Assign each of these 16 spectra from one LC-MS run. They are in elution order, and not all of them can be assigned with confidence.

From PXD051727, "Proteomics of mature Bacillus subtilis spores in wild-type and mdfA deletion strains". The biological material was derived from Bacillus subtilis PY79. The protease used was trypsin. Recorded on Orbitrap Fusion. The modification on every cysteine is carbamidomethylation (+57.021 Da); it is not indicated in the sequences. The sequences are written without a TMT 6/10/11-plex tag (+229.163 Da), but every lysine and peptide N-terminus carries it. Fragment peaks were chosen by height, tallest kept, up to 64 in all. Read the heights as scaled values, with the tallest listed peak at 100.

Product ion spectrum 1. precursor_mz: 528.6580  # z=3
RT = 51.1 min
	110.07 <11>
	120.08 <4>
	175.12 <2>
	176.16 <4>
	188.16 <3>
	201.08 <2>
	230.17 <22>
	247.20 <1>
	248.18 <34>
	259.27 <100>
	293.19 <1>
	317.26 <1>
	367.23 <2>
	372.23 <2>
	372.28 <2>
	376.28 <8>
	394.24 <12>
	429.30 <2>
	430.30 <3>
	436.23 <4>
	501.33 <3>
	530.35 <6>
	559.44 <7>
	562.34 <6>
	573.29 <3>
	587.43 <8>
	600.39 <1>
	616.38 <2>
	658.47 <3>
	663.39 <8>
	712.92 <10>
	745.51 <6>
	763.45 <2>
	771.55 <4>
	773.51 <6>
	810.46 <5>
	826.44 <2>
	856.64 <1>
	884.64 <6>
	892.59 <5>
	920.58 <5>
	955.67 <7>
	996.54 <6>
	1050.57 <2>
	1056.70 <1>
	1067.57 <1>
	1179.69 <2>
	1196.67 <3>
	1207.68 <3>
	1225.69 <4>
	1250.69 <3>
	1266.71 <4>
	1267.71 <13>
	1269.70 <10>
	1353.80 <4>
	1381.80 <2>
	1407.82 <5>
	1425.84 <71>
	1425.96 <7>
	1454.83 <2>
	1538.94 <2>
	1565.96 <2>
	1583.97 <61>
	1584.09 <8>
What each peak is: tag ion 230.17 | y1 376.28 | y4 663.39 | b1 587.43 | a1 559.44 | y6 996.54 | y3 562.34 | b2 773.51 | a2 745.51 | b3 920.58 | a3 892.59 | y5 810.46 | immonium F 120.08 | b6 1207.68 | a6 1179.69
Candidate sequences:
1. KWFTGEK selected as M+1: moderate, 75%
2. another sequence or form: very weak, 25%

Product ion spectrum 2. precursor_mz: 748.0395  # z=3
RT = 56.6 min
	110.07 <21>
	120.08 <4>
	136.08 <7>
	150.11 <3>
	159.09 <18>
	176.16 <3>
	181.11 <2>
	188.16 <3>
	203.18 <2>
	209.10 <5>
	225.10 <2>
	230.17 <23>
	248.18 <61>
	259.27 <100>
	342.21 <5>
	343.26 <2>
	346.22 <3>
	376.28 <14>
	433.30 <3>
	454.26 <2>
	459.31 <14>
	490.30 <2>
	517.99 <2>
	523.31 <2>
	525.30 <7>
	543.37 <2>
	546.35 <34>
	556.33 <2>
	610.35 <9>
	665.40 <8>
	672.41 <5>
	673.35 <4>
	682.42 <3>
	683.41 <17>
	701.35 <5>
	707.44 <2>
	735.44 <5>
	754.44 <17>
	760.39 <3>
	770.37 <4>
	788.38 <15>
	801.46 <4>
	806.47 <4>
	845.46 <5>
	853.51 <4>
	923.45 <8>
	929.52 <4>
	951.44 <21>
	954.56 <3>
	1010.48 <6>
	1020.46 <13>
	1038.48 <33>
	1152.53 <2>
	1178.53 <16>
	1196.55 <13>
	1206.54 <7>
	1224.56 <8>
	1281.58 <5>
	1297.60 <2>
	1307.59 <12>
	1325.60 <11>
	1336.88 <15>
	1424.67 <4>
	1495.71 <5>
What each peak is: y3-64 546.35 | b7 1038.48 | tag ion 230.17 | immonium H 110.07 | b6 951.44 | immonium W 159.09 | y4-64 683.41 | y5-64 754.44 | b5 788.38 | y1 376.28 | y2-64 459.31 | a8 1196.55 | b7-18 1020.46 | b9-18 1307.59 | b9 1325.60 | y3 610.35 | a6 923.45 | b8 1224.56 | b8-18 1206.54 | immonium Y 136.08 | a7 1010.48 | b11 1495.71 | b4 701.35 | b5-18 770.37 | y6-64 853.51 | b10 1424.67 | a4 673.35 | a5 760.39 | y7-64 954.56 | a9 1297.60 | y2 523.31
Candidate sequences:
1. Q[Ammonia-loss]SSWSYSWTVAHSM[Oxidation]K: moderate, 70%
2. another sequence or form: very weak, 30%

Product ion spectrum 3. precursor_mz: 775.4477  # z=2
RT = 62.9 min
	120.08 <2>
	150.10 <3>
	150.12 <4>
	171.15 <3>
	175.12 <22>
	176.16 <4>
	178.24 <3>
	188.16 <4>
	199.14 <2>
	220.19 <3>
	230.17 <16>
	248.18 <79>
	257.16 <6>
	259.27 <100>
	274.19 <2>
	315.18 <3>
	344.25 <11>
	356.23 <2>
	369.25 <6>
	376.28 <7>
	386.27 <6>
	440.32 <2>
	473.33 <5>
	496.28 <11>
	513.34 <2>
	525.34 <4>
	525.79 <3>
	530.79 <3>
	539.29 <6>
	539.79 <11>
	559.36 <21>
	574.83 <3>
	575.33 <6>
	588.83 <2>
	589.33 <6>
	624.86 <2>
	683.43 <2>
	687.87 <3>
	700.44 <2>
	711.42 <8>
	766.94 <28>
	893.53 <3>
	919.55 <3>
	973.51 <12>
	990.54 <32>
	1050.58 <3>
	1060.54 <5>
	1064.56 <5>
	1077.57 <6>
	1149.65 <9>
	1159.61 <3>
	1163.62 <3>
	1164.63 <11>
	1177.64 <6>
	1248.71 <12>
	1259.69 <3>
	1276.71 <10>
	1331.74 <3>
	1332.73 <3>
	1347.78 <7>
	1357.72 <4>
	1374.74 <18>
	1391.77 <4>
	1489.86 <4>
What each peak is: b6 990.54 | y1 175.12 | y5 559.36 | tag ion 230.17 | b6-17 973.51 | b7^2+ isotope 539.79 | y10 isotope 1164.63 | b4-17 711.42 | b7 1077.57 | b1 386.27 | y2-17 257.16 | b7^2+ 539.29 | y9 1064.56 | b7-17 1060.54 | b3-17 525.34 | b8-17 1159.61 | y10 1163.62 | immonium F 120.08 | y2 274.19 | y3-17 356.23
Candidate sequences:
1. RVGWFDSVVVR selected as M+1: very strong, 99%

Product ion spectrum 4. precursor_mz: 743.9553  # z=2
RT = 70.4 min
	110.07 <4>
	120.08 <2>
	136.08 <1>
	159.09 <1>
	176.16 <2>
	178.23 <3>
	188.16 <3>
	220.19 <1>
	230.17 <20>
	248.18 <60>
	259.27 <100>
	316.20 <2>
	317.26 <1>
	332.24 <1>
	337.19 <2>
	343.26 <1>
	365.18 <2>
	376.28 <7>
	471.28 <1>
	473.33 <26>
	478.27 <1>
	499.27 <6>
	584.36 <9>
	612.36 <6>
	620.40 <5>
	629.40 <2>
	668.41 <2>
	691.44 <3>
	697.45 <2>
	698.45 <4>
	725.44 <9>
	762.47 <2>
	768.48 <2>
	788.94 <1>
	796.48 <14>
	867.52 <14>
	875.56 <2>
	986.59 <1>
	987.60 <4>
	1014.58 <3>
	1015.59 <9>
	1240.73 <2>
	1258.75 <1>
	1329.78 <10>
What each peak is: y2 473.33 | tag ion 230.17 | b7 867.52 | b6 796.48 | b5 725.44 | a4 584.36 | y1 376.28 | b4 612.36 | b3 499.27 | y3 620.40 | b8 1014.58 | y4 691.44 | y5 762.47 | a6 768.48 | immonium F 120.08 | a5 697.45 | y6 875.56 | a3 471.28 | a8 986.59
Candidate sequences:
1. Q[Ammonia-loss]GTILAAFPK: moderate, 70%
2. another sequence or form: very weak, 30%

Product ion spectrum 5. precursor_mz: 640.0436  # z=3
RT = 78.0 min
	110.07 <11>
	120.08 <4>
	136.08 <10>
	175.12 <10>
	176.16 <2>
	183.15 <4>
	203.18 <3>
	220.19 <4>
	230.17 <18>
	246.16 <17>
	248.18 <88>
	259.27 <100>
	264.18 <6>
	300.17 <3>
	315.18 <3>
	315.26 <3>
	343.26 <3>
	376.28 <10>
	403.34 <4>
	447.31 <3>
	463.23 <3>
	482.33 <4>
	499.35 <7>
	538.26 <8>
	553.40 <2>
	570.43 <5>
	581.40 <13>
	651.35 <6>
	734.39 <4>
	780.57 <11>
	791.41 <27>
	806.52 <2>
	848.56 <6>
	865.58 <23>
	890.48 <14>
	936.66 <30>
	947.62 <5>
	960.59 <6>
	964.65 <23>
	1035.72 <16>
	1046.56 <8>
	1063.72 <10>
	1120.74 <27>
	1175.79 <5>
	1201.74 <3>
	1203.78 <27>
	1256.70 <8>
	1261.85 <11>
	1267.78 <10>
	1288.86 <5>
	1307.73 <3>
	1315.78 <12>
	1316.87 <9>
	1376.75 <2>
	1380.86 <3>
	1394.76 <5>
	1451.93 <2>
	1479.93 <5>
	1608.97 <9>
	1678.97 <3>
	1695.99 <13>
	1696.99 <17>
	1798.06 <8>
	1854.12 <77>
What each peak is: a7 936.66 | y7-64 791.41 | b10-64 1203.78 | b9 1120.74 | b7 964.65 | b6 865.58 | tag ion 230.17 | y2 246.16 | a8 1035.72 | y8-64 890.48 | b3-17 581.40 | b8 1063.72 | b10 1267.78 | immonium Y 136.08 | y1 175.12 | b13-64 1608.97 | b11-64 1316.87 | y12-64 1256.70 | y10-64 1046.56 | y4 538.26 | b2 499.35 | y5 651.35 | b6-17 848.56 | b7-17 947.62 | b12-64 1479.93 | a3 570.43 | y6-64 734.39 | b2-17 482.33 | b1 343.26 | b11 1380.86 | a1 315.26
Candidate sequences:
1. IRVPLGVVGM[Oxidation]IYEAR: very strong, 99%

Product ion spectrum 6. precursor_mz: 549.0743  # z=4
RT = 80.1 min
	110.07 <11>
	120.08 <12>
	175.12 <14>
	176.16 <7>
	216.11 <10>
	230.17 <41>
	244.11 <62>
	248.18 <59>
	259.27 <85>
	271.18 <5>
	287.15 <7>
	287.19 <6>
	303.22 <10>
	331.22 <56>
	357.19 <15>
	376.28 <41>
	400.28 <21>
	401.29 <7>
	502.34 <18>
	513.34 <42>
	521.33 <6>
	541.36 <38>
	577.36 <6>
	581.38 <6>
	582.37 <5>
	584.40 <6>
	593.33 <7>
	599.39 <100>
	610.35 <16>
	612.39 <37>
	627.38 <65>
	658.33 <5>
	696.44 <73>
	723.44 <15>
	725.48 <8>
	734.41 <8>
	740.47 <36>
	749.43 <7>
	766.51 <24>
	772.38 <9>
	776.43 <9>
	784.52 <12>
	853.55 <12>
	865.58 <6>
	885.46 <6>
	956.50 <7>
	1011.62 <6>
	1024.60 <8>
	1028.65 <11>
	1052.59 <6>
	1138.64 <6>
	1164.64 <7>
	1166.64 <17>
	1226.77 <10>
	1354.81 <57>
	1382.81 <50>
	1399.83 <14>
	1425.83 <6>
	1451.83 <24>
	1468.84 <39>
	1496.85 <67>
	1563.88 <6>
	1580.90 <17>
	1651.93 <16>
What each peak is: y5 599.39 | y6 696.44 | b11 1496.85 | b9^2+ 627.38 | a10 1354.81 | b1 331.22 | b10 1382.81 | tag ion 230.17 | b3 541.36 | b4 612.39 | a2 400.28 | y4 502.34 | y13 1580.90 | y14 1651.93 | y1 175.12 | immonium F 120.08 | b7 1028.65 | a1 303.22 | b5 725.48 | y12^2+ 734.41 | y10 1164.64 | y3 401.29 | b7-17 1011.62 | y5-18 581.38 | y13-17 1563.88 | a4 584.40 | y2-17 271.18 | y5-17 582.37
Candidate sequences:
1. TPLALFRPQENPPTLLR selected as M+1: very strong, 99%

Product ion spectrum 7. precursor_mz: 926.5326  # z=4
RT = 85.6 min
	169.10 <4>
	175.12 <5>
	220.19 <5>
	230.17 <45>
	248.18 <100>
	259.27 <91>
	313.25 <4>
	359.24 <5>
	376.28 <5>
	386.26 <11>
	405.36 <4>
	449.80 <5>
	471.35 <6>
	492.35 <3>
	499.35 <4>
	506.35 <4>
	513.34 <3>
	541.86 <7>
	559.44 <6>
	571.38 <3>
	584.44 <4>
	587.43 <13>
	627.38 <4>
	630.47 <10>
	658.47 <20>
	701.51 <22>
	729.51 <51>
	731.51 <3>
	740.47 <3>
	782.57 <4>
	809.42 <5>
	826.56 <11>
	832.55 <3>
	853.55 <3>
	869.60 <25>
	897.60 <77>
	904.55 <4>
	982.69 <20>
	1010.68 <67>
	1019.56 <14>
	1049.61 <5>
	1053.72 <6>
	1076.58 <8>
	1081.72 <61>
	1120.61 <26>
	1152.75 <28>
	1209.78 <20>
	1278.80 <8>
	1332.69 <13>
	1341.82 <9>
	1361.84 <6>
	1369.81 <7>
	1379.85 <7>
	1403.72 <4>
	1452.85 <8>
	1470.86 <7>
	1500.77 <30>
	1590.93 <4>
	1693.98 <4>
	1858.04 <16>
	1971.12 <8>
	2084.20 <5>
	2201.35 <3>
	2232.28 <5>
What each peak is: b5 897.60 | b6 1010.68 | b7 1081.72 | b3 729.51 | tag ion 230.17 | y14 1500.77 | b8 1152.75 | y10 1120.61 | a5 869.60 | a3 701.51 | a6 982.69 | b2 658.47 | b9 1209.78 | y15 1858.04 | y9 1019.56 | y12 1332.69 | b1 587.43 | b4 826.56 | a2 630.47 | a10 1341.82 | y16 1971.12 | b11-18 1452.85 | b10 1369.81 | b11 1470.86 | int(IK) 471.35 | a1 559.44 | y17 2084.20 | y1 175.12 | y7 809.42 | y3 359.24 | int(IIK) 584.44 | y13 1403.72 | int(AP) 169.10 | int(FIIK) 731.51 | b15 2201.35
Candidate sequences:
1. KAAPALAAGCTFIIKPAPDTPLSAYELAR selected as M+2: very strong, 99%

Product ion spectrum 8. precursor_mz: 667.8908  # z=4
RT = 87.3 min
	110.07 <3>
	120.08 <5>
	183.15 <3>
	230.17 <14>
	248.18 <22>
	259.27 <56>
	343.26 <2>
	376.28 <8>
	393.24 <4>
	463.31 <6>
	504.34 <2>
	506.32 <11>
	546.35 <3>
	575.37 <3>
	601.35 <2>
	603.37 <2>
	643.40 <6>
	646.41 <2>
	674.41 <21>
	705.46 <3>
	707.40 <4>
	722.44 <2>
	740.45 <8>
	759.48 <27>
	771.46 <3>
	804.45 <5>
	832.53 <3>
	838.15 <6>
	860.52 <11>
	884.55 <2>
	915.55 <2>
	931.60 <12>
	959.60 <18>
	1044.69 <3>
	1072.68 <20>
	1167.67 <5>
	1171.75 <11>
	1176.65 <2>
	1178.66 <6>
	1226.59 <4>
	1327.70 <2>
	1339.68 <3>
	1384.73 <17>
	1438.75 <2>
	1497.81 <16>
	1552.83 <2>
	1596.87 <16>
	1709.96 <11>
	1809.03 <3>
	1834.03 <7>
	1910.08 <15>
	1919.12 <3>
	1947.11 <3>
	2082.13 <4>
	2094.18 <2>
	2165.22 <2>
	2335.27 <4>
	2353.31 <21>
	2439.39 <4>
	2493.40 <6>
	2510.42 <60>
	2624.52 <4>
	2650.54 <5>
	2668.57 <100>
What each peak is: none made
Candidate sequences: unknown

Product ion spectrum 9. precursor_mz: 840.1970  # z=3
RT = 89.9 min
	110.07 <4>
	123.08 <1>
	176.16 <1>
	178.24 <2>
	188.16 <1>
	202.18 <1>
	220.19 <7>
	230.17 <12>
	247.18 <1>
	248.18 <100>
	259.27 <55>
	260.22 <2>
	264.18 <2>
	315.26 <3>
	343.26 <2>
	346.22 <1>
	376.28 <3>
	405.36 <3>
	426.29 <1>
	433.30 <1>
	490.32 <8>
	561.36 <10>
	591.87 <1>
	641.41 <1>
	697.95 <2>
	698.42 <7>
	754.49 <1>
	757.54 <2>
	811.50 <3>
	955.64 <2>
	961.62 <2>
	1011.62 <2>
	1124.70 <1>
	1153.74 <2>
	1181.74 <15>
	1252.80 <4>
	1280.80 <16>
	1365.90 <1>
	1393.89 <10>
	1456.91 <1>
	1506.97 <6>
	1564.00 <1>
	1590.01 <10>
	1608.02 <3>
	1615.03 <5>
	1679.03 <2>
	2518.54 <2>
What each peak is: b8 1280.80 | b7 1181.74 | tag ion 230.17 | b11-18 1590.01 | y4 561.36 | b9 1393.89 | y3 490.32 | y5 698.42 | b10 1506.97 | immonium H 110.07 | a8 1252.80 | y1 376.28 | y6 811.50 | b11 1608.02 | a1 315.26 | b5 955.64 | a7 1153.74 | b1 343.26 | b3 757.54 | y8 1011.62 | a9 1365.90 | y2 433.30 | y9 1124.70
Candidate sequences:
1. LGKPTPEVILTVLHAGGK selected as M+1: very strong, 99%

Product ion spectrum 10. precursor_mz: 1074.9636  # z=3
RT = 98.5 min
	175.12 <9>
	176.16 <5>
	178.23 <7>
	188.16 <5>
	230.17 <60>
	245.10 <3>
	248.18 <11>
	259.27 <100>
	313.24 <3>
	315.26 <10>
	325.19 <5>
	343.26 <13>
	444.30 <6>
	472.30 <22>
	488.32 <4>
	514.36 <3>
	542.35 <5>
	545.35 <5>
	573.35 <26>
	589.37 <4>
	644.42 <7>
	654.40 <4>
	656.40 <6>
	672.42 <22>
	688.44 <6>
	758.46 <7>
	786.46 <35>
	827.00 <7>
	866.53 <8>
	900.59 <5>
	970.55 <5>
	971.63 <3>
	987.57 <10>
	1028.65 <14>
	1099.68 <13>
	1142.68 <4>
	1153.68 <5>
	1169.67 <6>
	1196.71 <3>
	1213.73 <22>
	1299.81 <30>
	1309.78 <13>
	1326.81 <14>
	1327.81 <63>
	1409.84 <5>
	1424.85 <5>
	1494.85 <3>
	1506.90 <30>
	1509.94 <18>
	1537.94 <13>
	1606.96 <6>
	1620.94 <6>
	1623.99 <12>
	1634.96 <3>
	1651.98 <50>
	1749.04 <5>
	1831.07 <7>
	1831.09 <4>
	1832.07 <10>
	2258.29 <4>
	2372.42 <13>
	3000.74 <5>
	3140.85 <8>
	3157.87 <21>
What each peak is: b8 1327.81 | tag ion 230.17 | b11 1651.98 | b5 786.46 | y15-64 1506.90 | a8 1299.81 | b3 573.35 | b2 472.30 | b4 672.42 | y12 1213.73 | a10 1509.94 | y10 1028.65 | y13 1326.81 | b1 343.26 | b10 1537.94 | y11 1099.68 | y21-64 2372.42 | a11 1623.99 | b13-64 1832.07 | a1 315.26 | y1 175.12 | int(PSKPLN) 866.53 | a4 644.42 | a5 758.46 | a2 444.30 | y16-64 1620.94 | y6 688.44 | int(NPSK) 656.40 | y8 900.59 | b7 970.55 | b9 1424.85 | a3 545.35 | y14-64 1409.84 | int(PSK) 542.35 | int(PLN) 325.19 | b12 1749.04 | b18-64 2258.29 | y4 488.32 | y5 589.37 | y18-64 1831.09 | b4-18 654.40 | b11-17 1634.96 | int(PM[Oxidation]) 245.10 | y12-17 1196.71 | y9 971.63
Candidate sequences:
1. LETVNPSKPLNPM[Oxidation]INAGALVVTSLIR selected as M+1: very strong, 98%

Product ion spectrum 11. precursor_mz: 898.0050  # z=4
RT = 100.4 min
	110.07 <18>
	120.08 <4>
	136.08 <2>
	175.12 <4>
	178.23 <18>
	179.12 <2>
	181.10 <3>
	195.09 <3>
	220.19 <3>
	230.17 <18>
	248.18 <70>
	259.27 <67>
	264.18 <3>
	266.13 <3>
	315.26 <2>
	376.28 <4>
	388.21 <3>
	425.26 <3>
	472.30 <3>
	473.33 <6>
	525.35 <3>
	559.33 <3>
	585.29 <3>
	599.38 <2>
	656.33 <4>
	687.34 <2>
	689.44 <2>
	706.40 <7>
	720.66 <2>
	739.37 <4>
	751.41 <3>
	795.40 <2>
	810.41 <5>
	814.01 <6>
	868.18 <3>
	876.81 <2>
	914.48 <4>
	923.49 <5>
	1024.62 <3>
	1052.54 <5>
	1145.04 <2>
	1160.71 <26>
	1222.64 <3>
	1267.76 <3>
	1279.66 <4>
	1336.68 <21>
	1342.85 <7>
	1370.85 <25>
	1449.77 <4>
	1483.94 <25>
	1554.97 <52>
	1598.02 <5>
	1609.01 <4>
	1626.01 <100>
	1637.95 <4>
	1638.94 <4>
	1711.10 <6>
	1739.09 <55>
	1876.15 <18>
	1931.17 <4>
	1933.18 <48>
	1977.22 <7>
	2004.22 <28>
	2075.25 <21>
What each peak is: b11 1626.01 | b12 1739.09 | b10 1554.97 | b14 1933.18 | b15 2004.22 | b6 1160.71 | b8 1370.85 | b9 1483.94 | y13-64 1336.68 | b16 2075.25 | immonium H 110.07 | b13 1876.15 | tag ion 230.17 | a8 1342.85 | b4 706.40 | a12 1711.10 | y7-64 810.41 | y9-64 1052.54 | a11 1598.02 | y8-64 923.49 | immonium F 120.08 | y14-64 1449.77 | y12-64 1279.66 | y1 175.12 | y6-64 739.37 | y5 656.33 | int(HG) 195.09 | b2 472.30 | int(HGA) 266.13 | b3 559.33 | y3 425.26 | y11-64 1222.64 | y4 585.29 | a1 315.26
Candidate sequences:
1. IESFPKPIIAAIHGAALGGGLELAM[Oxidation]ACHIR selected as M+1: very strong, 99%

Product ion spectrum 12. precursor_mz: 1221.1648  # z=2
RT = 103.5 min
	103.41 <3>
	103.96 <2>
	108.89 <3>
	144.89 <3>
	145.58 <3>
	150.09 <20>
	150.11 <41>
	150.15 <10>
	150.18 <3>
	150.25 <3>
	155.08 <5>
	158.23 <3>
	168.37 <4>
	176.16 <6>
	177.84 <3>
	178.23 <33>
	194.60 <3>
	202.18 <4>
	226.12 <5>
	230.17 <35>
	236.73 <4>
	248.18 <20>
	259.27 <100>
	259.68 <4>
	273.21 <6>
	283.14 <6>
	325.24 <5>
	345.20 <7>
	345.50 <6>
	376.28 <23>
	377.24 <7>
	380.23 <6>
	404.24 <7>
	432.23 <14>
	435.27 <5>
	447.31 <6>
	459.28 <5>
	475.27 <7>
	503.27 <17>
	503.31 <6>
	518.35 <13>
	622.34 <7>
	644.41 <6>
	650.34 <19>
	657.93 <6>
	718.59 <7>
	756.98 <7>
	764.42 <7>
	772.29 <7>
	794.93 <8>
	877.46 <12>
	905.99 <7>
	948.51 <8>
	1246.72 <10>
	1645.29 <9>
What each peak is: tag ion 230.17 | y1 376.28 | b4 650.34 | b3 503.27 | b2 432.23 | y3 518.35 | b6 877.46 | b7 948.51 | a3 475.27 | b1 345.20 | a4 622.34 | a2 404.24 | y2 447.31
Candidate sequences:
1. DSAFLNASLAAM[Oxidation]QLMIAAK selected as M+1: weak, 40%
2. DSAFLNASLAAM[Oxidation]Q[Deamidated]LMIAAK: very weak, 35%
3. DSAFLNASLAAMQLM[Oxidation]IAAK selected as M+1: very weak, 25%

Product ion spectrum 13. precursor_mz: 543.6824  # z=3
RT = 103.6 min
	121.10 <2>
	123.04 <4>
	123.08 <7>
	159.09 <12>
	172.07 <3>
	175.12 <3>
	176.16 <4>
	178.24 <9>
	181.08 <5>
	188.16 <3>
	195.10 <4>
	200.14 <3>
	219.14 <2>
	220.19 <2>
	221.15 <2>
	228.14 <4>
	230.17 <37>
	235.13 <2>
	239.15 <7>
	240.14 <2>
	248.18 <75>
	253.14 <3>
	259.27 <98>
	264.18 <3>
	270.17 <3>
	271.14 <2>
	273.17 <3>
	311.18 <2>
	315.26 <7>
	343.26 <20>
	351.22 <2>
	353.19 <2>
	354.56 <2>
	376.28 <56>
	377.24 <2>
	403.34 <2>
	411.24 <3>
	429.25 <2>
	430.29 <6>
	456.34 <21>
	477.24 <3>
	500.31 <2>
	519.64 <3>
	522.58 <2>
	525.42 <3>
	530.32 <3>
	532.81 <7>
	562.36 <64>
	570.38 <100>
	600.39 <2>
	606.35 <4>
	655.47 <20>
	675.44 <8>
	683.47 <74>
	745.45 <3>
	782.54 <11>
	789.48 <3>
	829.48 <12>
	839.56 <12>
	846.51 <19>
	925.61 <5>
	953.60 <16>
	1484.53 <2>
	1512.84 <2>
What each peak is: b3 570.38 | b4 683.47 | y2 562.36 | y1 376.28 | tag ion 230.17 | b2 456.34 | b1 343.26 | a4 655.47 | y5 846.51 | b7 953.60 | b6 839.56 | immonium W 159.09 | y5-17 829.48 | b5 782.54 | y3 675.44 | a1 315.26 | a7 925.61 | int(IN) 228.14 | y2-17^2+ 273.17 | y4 789.48 | int(GN) 172.07 | int(IN-28) 200.14
Candidate sequences:
1. IINIVGNLWK selected as M+1: very strong, 99%

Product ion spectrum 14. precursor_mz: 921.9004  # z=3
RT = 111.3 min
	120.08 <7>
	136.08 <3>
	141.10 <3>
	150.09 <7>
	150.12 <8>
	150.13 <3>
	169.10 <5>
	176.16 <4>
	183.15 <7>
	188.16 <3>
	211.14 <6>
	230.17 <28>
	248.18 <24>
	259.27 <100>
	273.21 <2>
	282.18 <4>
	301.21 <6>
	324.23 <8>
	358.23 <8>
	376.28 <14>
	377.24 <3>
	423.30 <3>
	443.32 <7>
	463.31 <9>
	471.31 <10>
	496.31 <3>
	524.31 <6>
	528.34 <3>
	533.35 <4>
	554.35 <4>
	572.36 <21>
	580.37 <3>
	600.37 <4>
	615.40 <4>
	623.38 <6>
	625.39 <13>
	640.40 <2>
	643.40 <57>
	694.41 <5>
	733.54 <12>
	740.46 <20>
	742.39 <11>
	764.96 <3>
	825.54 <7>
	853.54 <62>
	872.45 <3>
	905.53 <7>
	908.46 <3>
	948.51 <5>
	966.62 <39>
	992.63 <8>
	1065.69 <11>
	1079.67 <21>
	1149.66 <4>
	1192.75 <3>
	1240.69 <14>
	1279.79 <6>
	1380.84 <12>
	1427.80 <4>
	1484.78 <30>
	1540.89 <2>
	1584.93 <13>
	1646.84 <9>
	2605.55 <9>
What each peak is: b7 853.54 | b5 643.40 | b8 966.62 | tag ion 230.17 | b4 572.36 | y5 1079.67 | b6 740.46 | y1 376.28 | y10 1584.93 | b5-18 625.39 | y8 1380.84 | y2 733.54 | b9 1065.69 | b3 471.31 | int(PIL) 324.23 | y4 992.63 | b2 358.23 | immonium F 120.08 | int(PI-28) 183.15 | a3 443.32 | a7 825.54 | int(PI) 211.14 | y7 1279.79 | b1 301.21 | int(AP) 169.10 | a5 615.40 | b4-18 554.35 | int(API) 282.18 | y6 1192.75 | int(PILV) 423.30 | int(AP-28) 141.10 | a1 273.21 | y7^2+ 640.40
Candidate sequences:
1. AGITAPILVLGFTSLSCVKK selected as M+1: very strong, 99%

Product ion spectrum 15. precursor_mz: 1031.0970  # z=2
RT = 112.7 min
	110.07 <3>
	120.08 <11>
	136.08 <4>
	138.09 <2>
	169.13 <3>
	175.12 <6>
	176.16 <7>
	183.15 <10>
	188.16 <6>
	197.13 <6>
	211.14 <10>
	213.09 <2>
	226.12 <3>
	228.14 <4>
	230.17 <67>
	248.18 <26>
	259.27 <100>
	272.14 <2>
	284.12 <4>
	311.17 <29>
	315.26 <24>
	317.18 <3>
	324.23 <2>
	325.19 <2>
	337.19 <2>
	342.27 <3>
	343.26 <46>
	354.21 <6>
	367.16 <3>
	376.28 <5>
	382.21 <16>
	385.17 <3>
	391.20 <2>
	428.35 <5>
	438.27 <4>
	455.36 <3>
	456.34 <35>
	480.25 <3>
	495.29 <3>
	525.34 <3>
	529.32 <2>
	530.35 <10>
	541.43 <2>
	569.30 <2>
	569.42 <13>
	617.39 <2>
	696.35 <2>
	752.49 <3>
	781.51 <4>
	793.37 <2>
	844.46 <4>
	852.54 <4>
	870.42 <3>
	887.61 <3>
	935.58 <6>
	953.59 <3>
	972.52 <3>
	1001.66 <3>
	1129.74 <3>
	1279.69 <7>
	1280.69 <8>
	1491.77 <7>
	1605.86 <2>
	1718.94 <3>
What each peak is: tag ion 230.17 | b1 343.26 | b2 456.34 | a1 315.26 | b3 569.42 | y11 isotope 1280.69 | y13 1491.77 | y11 1279.69 | b7-18 935.58 | y1 175.12 | a2 428.35 | b6 852.54 | b5 781.51 | int(PDA) 284.12 | immonium Y 136.08 | b7 953.59 | int(PDAT) 385.17 | int(ILP) 324.23 | a3 541.43 | y6-17 793.37 | y5 696.35 | int(PDATIA) 569.30 | int(LNY) 391.20 | y2-17 272.14
Candidate sequences:
1. IILPDATIALNYMLNR selected as M+1: very strong, 99%

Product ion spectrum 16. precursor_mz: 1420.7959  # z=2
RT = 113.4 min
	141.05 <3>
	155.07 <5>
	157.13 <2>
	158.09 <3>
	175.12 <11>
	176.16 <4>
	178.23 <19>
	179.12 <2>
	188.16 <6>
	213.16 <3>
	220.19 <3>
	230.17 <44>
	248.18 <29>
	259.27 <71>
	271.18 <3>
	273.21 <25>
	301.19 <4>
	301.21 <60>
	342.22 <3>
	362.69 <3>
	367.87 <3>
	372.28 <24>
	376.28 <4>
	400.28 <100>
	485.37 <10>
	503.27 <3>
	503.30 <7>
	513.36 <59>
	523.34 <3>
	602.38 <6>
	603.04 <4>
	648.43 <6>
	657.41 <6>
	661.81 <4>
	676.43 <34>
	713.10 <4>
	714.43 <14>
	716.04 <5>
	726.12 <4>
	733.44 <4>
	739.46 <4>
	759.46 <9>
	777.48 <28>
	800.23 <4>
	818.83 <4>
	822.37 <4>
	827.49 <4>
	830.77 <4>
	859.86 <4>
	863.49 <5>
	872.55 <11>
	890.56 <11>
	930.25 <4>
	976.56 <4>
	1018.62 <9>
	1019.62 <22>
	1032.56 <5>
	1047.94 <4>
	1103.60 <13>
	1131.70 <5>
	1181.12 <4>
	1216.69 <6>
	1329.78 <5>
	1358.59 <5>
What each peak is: b2 400.28 | b1 301.21 | b3 513.36 | tag ion 230.17 | b4 676.43 | b5 777.48 | a1 273.21 | a2 372.28 | b7 isotope 1019.62 | y1 175.12 | b6-18 872.55 | b6 890.56 | a3 485.37 | b5-18 759.46 | b7 1018.62 | a4 648.43 | y7 657.41 | b8 1131.70 | int(VI) 213.16 | y1-17 158.09 | y2-17 271.18 | y3-17 342.22
Candidate sequences:
1. AVIYTLQLENAILAGFSM[Oxidation]GGAIAIR selected as M+3: strong, 85%
2. another sequence or form: very weak, 15%